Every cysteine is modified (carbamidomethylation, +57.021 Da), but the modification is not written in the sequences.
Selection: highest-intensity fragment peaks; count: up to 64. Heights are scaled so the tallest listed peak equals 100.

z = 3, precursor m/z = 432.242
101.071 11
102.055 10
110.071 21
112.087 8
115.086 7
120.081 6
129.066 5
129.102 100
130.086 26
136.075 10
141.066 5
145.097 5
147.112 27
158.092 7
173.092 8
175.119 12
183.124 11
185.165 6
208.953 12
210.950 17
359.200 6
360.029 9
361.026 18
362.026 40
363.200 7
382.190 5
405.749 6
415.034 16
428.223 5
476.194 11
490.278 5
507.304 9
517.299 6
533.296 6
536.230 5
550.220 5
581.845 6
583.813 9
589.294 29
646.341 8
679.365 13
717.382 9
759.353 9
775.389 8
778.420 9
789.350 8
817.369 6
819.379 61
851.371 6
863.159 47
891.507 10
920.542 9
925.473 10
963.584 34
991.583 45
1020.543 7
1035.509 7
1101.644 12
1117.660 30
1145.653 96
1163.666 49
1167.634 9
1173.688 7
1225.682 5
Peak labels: 147.112 -> y1 +K | 517.299 -> y4 +LEQ | 646.341 -> y5 +E | 717.382 -> y6 +A | 925.473 -> y8 +HA | 583.813 -> y10++ +LQ | 507.304 -> b4 | 778.420 -> b7 +AAE | 891.507 -> b8 +L | 1020.543 -> b9 +E | 129.102 -> y1-H2O | 130.086 -> y1-NH3 | 490.278 -> b4-NH3 | 101.071 -> imm Q | 102.055 -> imm E | 110.071 -> imm H
What it could be:
- KLQHAAELEQK (prob. 99%)
Chemical formula: C56H95N17O18
Matched intensity: 27%
Stretches of unproven order: L2-Q3

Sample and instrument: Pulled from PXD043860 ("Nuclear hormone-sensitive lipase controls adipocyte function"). Sample: Homo sapiens. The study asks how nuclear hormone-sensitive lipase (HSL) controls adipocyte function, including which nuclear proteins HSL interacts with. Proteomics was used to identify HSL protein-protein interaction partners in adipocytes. The protease used was trypsin. Spectra from Q Exactive. Processing: isotope clusters collapsed and converted to charge 1; other peaks left as measured.